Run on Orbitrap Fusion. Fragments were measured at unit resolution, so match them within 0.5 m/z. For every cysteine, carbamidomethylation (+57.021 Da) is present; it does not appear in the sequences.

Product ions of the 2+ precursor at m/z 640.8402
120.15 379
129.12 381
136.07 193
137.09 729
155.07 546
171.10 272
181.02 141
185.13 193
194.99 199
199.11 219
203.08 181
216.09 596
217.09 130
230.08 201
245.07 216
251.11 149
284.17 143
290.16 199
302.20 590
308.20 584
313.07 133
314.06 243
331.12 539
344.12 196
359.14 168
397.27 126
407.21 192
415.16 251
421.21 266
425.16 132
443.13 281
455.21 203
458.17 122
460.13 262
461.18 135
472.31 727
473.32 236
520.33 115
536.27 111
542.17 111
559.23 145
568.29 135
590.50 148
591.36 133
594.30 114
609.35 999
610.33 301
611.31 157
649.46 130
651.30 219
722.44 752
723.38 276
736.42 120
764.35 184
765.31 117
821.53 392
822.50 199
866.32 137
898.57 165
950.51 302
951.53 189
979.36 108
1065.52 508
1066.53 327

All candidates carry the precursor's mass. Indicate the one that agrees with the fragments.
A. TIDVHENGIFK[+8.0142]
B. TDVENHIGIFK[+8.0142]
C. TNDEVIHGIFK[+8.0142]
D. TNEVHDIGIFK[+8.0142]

The answer is C. Compare the matched b and y ions: 9 for A, 10 for B, 16 for C and 9 for D.

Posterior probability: 99%
Ion assignments:
155.07 y1
302.20 y2
415.16 y3
472.31 y4
609.35 y5
722.44 y6
821.53 y7
950.51 y8
1065.52 y9
590.50 y10^2
216.09 b2
331.12 b3
460.13 b4
559.23 b5
866.32 b8
979.36 b9
137.09 y1-H2O
284.17 y2-H2O
397.27 y3-H2O
199.11 b2-NH3
313.07 b3-H2O
314.06 b3-NH3
443.13 b4-NH3
542.17 b5-NH3
120.15 imm F
473.32 y4 13C
610.33 y5 13C
723.38 y6 13C
822.50 y7 13C
951.53 y8 13C
1066.53 y9 13C